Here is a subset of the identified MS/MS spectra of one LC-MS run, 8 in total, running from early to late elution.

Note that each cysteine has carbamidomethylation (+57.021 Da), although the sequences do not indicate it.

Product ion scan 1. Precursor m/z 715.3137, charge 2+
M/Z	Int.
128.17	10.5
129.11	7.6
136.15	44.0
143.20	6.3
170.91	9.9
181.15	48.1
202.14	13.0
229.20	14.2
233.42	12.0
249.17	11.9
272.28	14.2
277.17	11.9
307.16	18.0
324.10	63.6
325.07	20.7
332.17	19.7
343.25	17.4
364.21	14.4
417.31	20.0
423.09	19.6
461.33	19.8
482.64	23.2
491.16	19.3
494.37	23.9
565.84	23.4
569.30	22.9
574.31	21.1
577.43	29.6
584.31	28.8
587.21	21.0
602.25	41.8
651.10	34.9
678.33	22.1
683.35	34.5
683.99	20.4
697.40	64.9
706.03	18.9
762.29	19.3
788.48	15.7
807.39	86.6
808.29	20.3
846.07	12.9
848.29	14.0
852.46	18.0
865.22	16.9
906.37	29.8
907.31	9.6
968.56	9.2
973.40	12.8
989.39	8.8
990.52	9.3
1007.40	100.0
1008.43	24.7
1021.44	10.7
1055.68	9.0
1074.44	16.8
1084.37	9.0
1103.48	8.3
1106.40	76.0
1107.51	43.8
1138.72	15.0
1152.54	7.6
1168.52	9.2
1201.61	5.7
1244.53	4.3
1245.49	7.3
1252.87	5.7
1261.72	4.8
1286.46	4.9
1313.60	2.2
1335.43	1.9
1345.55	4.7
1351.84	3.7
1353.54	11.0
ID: YCVTVENCTGAR (high)
Molecular formula: C57H92N18O21S2; Precursor mass error: +0.2 ppm; Taxon: Danio rerio; Neutral mass: 1428.613 Da
Peak identities:
229.20 → y2-NH3
324.10 → b2
423.09 → b3
678.33 → y6
807.39 → y7
808.29 → y7 13C
848.29 → b7-H2O
906.37 → y8
907.31 → y8 13C
989.39 → y9-H2O
1007.40 → y9
1008.43 → y9 13C
1106.40 → y10
1107.51 → y10 13C

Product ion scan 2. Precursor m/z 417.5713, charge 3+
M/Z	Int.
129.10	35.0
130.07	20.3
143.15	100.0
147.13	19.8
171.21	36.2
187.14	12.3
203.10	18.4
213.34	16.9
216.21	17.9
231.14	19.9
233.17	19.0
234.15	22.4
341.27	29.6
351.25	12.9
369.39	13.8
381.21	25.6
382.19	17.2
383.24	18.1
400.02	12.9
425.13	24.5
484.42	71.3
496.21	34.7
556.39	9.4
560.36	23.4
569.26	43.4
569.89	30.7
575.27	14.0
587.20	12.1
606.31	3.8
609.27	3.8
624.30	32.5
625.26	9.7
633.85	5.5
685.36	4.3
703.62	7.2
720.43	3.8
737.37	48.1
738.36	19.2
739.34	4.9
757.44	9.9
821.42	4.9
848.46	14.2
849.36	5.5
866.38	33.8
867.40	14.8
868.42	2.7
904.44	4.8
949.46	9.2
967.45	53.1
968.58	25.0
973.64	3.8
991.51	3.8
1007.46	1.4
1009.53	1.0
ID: IGLTELKDFSK (very high)
Molecular formula: C57H95N13O18; Precursor mass error: +0.2 ppm; Taxon: Danio rerio; Neutral mass: 1249.692 Da
Peak identities:
129.10 → y1-H2O
143.15 → a2
147.13 → y1
171.21 → b2
234.15 → y2
369.39 → y6^2 or b7-H2O^2
381.21 → y3
484.42 → y8^2
496.21 → y4
560.36 → y10-H2O^2
569.26 → y10^2
606.31 → y5-H2O
609.27 → b6-H2O
624.30 → y5
625.26 → y5 13C
720.43 → y6-NH3
737.37 → y6
738.36 → y6 13C
848.46 → y7-H2O
849.36 → y7-H2O 13C
866.38 → y7
867.40 → y7 13C
949.46 → y8-H2O
967.45 → y8
968.58 → y8 13C

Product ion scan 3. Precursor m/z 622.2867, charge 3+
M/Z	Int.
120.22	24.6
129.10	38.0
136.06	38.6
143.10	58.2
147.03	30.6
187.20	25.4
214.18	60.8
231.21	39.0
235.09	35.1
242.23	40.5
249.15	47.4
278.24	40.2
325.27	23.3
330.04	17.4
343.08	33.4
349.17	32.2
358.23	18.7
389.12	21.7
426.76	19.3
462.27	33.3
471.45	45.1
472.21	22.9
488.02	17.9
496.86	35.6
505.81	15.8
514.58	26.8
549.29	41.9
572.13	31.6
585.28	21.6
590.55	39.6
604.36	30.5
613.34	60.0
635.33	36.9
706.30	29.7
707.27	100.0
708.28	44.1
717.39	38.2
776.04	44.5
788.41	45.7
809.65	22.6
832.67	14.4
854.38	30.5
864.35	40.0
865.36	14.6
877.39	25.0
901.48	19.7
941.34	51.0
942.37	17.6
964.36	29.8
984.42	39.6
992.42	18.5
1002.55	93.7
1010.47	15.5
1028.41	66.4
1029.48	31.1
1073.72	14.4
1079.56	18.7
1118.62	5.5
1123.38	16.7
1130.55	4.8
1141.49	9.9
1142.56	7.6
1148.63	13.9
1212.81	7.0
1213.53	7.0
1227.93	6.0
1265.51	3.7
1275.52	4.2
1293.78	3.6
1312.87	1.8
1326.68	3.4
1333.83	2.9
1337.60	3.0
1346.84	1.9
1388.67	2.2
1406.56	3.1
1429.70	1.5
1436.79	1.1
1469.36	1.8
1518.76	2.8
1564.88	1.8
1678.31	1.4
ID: EFVNYALSSM[Oxidation]SACIEK (very high)
Molecular formula: C80H125N19O28S2; Precursor mass error: -0.0 ppm; Taxon: Danio rerio; Neutral mass: 1863.838 Da
Peak identities:
120.22 → Imm-F
129.10 → y1-H2O
136.06 → Imm-Y
147.03 → y1
249.15 → a2
358.23 → b3-H2O
389.12 → y3
471.45 → y8^2
505.81 → y9-H2O^2
514.58 → y9^2
549.29 → y4
635.33 → b5-H2O
706.30 → b6-H2O
707.27 → y6
708.28 → y6 13C
854.38 → y7
941.34 → y8
942.37 → y8 13C
1010.47 → y9-H2O
1028.41 → y9
1029.48 → y9 13C
1123.38 → y10-H2O
1141.49 → y10
1142.56 → y10 13C

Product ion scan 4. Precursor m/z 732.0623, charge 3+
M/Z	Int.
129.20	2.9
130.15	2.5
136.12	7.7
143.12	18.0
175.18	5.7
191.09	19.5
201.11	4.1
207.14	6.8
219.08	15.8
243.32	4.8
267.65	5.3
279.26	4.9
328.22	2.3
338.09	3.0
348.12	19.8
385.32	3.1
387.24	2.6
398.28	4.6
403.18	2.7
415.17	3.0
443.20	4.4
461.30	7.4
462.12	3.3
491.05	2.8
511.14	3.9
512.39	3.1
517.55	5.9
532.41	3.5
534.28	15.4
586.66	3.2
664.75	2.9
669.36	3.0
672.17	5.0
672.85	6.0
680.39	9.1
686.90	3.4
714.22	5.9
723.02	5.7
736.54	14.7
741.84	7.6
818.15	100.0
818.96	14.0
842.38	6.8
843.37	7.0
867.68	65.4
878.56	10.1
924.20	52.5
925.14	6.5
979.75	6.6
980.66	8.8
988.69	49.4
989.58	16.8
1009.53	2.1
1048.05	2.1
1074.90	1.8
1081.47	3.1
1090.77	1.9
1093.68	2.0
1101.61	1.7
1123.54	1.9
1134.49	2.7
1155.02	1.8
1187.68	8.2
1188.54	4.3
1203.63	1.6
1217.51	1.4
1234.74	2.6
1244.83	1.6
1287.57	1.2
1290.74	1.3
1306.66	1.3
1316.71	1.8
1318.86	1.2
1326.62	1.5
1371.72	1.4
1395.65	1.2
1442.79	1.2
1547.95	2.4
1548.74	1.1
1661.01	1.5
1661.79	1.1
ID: SMELVYQRPLVSSGIPVYR (very high)
Molecular formula: C99H160N26O28S; Precursor mass error: +1.6 ppm; Taxon: Danio rerio; Neutral mass: 2193.165 Da
Peak identities:
136.12 → Imm-Y
175.18 → y1
191.09 → a2
201.11 → b2-H2O
219.08 → b2
267.65 → y4^2
338.09 → y2
348.12 → b3
443.20 → b4-H2O
461.30 → b4
534.28 → y4
672.85 → y12^2
736.54 → y13^2
818.15 → y14^2
867.68 → y15^2
878.56 → y8
924.20 → y16^2
988.69 → y17^2
1187.68 → y11
1188.54 → y11 13C
1316.71 → b11

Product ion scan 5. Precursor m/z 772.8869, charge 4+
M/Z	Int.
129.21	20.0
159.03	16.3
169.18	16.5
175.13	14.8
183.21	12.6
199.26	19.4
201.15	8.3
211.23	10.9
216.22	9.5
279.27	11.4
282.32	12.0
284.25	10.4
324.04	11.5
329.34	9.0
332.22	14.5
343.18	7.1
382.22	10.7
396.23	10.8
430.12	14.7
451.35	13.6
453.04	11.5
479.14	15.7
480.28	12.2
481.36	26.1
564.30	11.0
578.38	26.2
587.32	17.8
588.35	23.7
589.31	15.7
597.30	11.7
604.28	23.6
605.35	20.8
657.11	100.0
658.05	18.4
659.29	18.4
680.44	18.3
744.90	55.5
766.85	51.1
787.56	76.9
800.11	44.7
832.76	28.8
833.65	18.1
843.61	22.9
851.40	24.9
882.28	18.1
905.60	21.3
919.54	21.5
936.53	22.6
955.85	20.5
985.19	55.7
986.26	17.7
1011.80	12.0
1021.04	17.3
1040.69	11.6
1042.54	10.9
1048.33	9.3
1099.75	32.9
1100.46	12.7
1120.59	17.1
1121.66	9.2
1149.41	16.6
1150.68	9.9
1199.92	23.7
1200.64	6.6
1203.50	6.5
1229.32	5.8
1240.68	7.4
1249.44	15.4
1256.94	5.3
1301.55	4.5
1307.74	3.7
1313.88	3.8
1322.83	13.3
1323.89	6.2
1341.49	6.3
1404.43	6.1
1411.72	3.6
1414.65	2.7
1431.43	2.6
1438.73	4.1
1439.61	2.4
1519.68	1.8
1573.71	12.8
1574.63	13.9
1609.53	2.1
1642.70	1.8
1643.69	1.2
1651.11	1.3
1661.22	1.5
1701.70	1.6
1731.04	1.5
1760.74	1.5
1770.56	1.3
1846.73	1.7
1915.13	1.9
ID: IPAYFVTVNDPAVKPGEDVDGHYWVSGR (very high)
Molecular formula: C142H206N36O42; Precursor mass error: +3.1 ppm; Taxon: Danio rerio; Neutral mass: 3087.518 Da
Peak identities:
159.03 → Imm-W
175.13 → y1
183.21 → a2
211.23 → b2
282.32 → b3
453.04 → y7^2
481.36 → y8^2
564.30 → a5
587.32 → y5-NH3
588.35 → y10^2
604.28 → y5
657.11 → y18^3
766.85 → y21^3
787.56 → y14^2
800.11 → y22^3
851.40 → y15^2
882.28 → y24^3
936.53 → y17^2 or y25^3
985.19 → y18^2
1042.54 → y19^2
1099.75 → y20^2
1120.59 → b10
1121.66 → b10 13C
1149.41 → y21^2
1199.92 → y22^2
1200.64 → b11-NH3
1249.44 → y23^2
1313.88 → y24-H2O^2
1322.83 → y24^2
1404.43 → y25^2
1573.71 → y14
1574.63 → y14 13C
1701.70 → y15

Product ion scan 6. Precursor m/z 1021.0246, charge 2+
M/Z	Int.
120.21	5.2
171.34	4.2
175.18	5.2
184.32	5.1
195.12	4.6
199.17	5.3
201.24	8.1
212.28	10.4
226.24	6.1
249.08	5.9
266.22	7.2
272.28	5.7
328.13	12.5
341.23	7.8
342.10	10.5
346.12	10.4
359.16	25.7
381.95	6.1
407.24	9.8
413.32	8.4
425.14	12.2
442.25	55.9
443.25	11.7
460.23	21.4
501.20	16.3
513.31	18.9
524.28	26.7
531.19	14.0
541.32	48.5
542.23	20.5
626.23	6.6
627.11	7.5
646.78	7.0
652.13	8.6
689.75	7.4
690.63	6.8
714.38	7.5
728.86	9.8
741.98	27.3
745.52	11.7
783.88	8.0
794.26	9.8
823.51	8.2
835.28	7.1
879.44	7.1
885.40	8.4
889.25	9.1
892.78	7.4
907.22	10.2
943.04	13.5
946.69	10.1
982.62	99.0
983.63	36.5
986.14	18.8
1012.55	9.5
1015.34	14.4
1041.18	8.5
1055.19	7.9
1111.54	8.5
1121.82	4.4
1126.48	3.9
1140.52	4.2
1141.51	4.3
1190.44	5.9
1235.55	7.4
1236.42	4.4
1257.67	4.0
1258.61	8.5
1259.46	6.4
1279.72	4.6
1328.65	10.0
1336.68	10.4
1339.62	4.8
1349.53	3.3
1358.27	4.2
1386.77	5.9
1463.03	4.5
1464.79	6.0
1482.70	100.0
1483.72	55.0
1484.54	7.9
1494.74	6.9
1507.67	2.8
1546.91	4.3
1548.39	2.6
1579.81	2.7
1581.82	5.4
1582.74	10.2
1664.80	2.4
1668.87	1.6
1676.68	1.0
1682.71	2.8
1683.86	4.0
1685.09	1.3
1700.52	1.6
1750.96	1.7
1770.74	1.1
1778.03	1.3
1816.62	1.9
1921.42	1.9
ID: NPFTVPGACDPPVLTNITK (very high)
Molecular formula: C91H145N23O28S; Precursor mass error: -0.2 ppm; Taxon: Danio rerio; Neutral mass: 2040.035 Da
Peak identities:
120.21 → Imm-F
195.12 → b2-NH3
212.28 → b2
341.23 → b3-H2O
342.10 → b3-NH3
359.16 → b3
442.25 → b4-H2O
460.23 → b4
541.32 → b5-H2O
741.98 → y14^2
885.40 → y8
982.62 → y9
983.63 → y9 13C
1235.55 → b12-H2O
1236.42 → b12-H2O 13C
1257.67 → y11
1328.65 → y12
1464.79 → y14-H2O
1482.70 → y14
1483.72 → y14 13C
1581.82 → y15
1664.80 → y16-H2O

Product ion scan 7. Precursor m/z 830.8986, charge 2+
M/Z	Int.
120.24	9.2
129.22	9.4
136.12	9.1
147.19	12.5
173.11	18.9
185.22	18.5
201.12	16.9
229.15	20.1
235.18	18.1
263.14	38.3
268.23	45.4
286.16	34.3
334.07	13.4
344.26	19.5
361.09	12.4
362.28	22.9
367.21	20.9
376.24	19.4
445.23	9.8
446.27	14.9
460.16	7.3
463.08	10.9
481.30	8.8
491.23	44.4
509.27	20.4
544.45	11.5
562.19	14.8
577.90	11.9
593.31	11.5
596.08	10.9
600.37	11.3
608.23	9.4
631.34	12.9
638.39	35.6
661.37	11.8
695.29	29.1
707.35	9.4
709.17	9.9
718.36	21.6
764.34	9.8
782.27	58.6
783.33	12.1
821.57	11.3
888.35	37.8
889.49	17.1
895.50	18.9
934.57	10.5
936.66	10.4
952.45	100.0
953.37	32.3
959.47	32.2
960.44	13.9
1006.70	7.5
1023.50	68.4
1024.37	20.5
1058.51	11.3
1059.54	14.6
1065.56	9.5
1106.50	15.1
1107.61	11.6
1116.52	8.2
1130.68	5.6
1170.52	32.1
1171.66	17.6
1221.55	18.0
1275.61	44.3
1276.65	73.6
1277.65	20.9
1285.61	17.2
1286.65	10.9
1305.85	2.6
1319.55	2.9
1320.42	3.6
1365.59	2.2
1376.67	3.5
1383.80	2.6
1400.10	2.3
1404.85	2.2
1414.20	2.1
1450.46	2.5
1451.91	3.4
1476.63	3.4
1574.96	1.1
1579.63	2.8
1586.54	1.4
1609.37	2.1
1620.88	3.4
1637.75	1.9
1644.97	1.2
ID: FDLDFAGLSSVM[Oxidation]NTK (very high)
Molecular formula: C73H113N17O25S; Precursor mass error: +0.7 ppm; Taxon: Danio rerio; Neutral mass: 1659.783 Da
Peak identities:
147.19 → y1
235.18 → a2
263.14 → b2
344.26 → y3-H2O
362.28 → y3
376.24 → b3
491.23 → b4
509.27 → y4
608.23 → y5
638.39 → b5
695.29 → y6
764.34 → y7-H2O
782.27 → y7
783.33 → y7 13C
895.50 → y8
934.57 → y9-H2O
952.45 → y9
953.37 → y9 13C
1023.50 → y10
1024.37 → y10 13C
1170.52 → y11
1171.66 → y11 13C
1285.61 → y12
1286.65 → y12 13C

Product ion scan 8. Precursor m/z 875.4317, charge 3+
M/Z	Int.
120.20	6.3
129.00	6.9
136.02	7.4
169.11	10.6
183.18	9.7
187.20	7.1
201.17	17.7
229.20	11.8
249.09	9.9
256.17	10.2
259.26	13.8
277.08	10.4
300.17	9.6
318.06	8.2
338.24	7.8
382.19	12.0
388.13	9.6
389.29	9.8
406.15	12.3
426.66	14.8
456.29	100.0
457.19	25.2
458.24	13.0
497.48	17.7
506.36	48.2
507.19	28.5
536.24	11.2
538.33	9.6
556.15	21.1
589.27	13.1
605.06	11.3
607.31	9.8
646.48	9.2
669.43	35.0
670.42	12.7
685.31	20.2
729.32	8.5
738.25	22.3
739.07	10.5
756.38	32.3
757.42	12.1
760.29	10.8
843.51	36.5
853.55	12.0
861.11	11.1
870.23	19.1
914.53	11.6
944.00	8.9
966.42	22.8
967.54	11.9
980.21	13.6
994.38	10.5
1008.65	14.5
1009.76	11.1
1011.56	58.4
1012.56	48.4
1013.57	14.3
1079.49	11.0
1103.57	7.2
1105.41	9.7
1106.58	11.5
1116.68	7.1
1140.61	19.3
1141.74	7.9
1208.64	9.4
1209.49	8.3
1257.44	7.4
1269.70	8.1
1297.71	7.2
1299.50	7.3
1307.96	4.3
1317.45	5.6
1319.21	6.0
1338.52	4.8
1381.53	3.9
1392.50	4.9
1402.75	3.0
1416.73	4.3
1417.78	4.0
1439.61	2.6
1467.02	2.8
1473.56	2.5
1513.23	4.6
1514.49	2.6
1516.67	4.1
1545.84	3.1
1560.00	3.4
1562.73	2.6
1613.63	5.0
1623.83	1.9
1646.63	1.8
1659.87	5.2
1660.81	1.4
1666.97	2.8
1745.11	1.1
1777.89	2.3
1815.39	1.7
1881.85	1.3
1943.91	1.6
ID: VEPYSSTAMIEFEEPASSGGVPVLK (very high)
Molecular formula: C117H182N26O40S; Precursor mass error: +0.2 ppm; Taxon: Danio rerio; Neutral mass: 2623.273 Da
Peak identities:
120.20 → Imm-F
129.00 → y1-H2O
136.02 → Imm-Y
201.17 → a2
229.20 → b2
456.29 → y4
457.19 → y4 13C
506.36 → y11^2
538.33 → y5-NH3
669.43 → y7
670.42 → y7 13C
756.38 → y8
757.42 → y8 13C
843.51 → y9
914.53 → y10
966.42 → b9
967.54 → b9 13C
1011.56 → y11
1079.49 → b10
1140.61 → y12
1141.74 → y12 13C
1208.64 → b11
1209.49 → b11 13C
1269.70 → y13
1416.73 → y14
1417.78 → y14 13C
1545.84 → y15
1613.63 → b14

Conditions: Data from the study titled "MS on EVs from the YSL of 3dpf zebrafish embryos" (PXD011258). Sample origin: Danio rerio. The study characterises extracellular vesicles (exosomes) in zebrafish using CD63-pHluorin as a marker. EVs from cultured zebrafish fibroblasts were profiled first. Then EVs from dissociated 3 dpf embryos expressing CD63-pHluorin in the yolk syncytial layer were enriched by GFP-trap and compared with a background pull-down from non-expressing control embryos. Conditions of this sample: material: extracellular vesicles. The digest was prepared with trypsin. MS/MS on LTQ Orbitrap, fragmentation by HCD. Fragment m/z values are accurate only to about 0.5.